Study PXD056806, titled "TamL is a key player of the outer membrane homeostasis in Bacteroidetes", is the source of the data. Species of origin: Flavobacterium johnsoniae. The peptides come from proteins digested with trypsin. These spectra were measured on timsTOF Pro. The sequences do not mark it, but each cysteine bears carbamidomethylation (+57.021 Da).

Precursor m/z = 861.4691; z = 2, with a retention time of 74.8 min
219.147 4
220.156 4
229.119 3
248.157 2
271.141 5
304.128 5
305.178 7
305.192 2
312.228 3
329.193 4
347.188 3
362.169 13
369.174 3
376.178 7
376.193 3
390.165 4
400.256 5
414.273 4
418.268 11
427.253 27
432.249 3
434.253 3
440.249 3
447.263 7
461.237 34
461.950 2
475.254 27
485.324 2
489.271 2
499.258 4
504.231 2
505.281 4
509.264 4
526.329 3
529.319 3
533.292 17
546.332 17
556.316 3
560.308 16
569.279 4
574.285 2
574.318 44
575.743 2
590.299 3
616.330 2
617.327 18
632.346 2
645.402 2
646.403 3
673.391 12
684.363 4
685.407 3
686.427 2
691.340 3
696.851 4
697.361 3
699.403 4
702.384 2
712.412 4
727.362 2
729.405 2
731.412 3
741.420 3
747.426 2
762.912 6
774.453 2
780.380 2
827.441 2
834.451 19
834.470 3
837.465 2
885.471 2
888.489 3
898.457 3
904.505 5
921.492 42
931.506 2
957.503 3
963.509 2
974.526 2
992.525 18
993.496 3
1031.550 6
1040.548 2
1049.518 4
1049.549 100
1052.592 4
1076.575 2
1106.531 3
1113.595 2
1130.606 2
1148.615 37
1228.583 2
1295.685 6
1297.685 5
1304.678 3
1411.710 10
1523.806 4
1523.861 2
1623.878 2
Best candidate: VVIDFVGASSTIDLGTK, 0.99
Modified residues: none | Formula: C77H128N18O26 | Calculated monoisotopic mass: 1720.9247 Da | Precursor error: -0.6 ppm | Share of listed intensity explained: 62% | Backbone bonds with an ion: 14 of 16 | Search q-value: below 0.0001 | Organism: Flavobacterium johnsoniae | Neutral mass: 1720.924 Da
Peak assignments: 229.119 = internal-ID; 248.157 = y(2); 305.178 = y(3); 312.228 = b(3); 362.169 = internal-DFV; 400.256 = y(4)-H2O; 418.268 = y(4); 427.253 = b(4); 475.254 = internal-VIDF; 533.292 = y(5); 546.332 = a(5); 556.316 = b(5)-H2O; 574.318 = b(5); 645.402 = a(6); 673.391 = b(6); 696.851 = y(14)-H2O^2+; 712.412 = b(7)-H2O; 729.405 = y(7)-H2O; 747.426 = y(7); 834.451 = y(8); 888.489 = b(9); 921.492 = y(9); 957.503 = b(10)-H2O; 974.526 = y(10)-H2O; 992.525 = y(10); 1031.550 = y(11)-H2O; 1049.549 = y(11); 1076.575 = b(11); 1130.606 = y(12)-H2O; 1148.615 = y(12); 1295.685 = y(13); 1304.678 = b(13); 1523.806 = y(15)